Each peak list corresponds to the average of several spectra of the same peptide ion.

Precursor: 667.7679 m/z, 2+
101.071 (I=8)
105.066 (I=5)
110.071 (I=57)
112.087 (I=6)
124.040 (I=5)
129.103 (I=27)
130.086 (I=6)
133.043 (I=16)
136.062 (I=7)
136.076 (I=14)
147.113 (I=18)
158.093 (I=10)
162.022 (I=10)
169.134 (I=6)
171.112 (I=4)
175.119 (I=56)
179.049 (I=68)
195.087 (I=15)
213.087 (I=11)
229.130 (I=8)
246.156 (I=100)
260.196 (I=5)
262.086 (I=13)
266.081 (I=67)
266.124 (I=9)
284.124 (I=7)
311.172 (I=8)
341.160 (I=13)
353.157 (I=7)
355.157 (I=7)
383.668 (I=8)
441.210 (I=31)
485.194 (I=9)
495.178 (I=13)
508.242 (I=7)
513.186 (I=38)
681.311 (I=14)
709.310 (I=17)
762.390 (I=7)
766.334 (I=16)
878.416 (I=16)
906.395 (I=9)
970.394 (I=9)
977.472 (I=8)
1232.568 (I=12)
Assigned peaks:
* 179.05 = y1 +C[+57.0215]
* 266.08 = y2 +S
* 195.09 = b2 +HG
* 266.12 = b3 +A
* 353.16 = b4 +S
* 513.19 = b5 +C[+57.0215]
* 709.31 = b7 +PV
* 355.16 = b7++
* 766.33 = b8 +G
* 383.67 = b8++
* 970.39 = b10 +M[+15.9949]G
* 495.18 = b5-H2O
* 906.40 = b10-CH4SO
* 485.19 = a5
* 681.31 = a7
* 262.09 = internal-GM[+15.9949]G
* 110.07 = H immonium
* 133.04 = C(cam) immonium
Suggested sequence: HGASC[+57.0215]PVGM[+15.9949]GVSC[+57.0215] (confidence 99%)
PTMs: carbamidomethylation on C5, oxidation on M9 and carbamidomethylation on C13; Elemental formula: C51H83N17O19S3; Intensity explained: 48%; Bond coverage: 9 of 12

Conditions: Origin (species): Escherichia coli. Fragmentation used: HCD.